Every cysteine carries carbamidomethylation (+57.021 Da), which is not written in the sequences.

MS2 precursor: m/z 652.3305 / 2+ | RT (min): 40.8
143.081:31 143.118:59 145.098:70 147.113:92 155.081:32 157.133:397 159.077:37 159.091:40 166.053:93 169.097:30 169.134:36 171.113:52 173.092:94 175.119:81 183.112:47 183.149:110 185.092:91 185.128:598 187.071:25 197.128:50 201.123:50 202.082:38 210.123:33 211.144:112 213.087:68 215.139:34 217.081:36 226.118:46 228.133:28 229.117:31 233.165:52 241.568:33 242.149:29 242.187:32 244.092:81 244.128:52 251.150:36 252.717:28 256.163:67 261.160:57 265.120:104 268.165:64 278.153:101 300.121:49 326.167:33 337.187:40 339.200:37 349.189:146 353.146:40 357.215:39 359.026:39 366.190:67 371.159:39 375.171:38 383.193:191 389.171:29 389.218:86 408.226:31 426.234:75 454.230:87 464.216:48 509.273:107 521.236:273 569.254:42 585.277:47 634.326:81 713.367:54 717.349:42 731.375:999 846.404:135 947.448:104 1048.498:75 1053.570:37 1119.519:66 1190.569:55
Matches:
  LAATTDPLGDAMK: firm
PTMs: none; Molecular formula: C55H94N14O20S; Precursor error: -1.9 ppm; Intensity explained: 73%; Cleavages seen: 12 of 12; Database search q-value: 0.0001; Protein's organism: Madurella mycetomatis; Measured neutral mass: 1302.646 Da
Fragment matches:
ion	m/z
internal AA	143.081
internal LG-CO	143.118
internal AT-CO	145.098
y1	147.113
internal AT-H2O	155.081
a2	157.133
internal DA-CO	159.077
internal LG	171.113
internal AT	173.092
internal PL-CO	183.149
internal DP-CO	185.092
b2	185.128
internal DA	187.071
internal PL	211.144
internal DP	213.087
internal TD	217.081
internal AAT-H2O	226.118
internal GDA	244.092
internal AAT	244.128
b3	256.163
internal PLG	268.165
y2	278.153
b4-H2O	339.200
y3	349.189
b4	357.215
y7++	366.190
internal DPLG	383.193
internal PLGDA	454.230
y4	464.216
y5	521.236
y6	634.326
y7-H2O	713.367
y7	731.375
y8	846.404
y9	947.448
y10	1048.498
y11	1119.519
y12	1190.569

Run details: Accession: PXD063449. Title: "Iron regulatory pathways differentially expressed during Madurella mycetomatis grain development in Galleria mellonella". The specimen is from Madurella mycetomatis. Conditions of this sample: strain: MM55; material: mycelia; treatment: iron limitation; time: 7 days; medium: iron-deplete yeast nitrogen base with glucose and glutamine, pH 6.5; extract: SDS lysate, FASP tryptic digest. Protease: trypsin. Fragmentation: HCD; instrument: Q Exactive.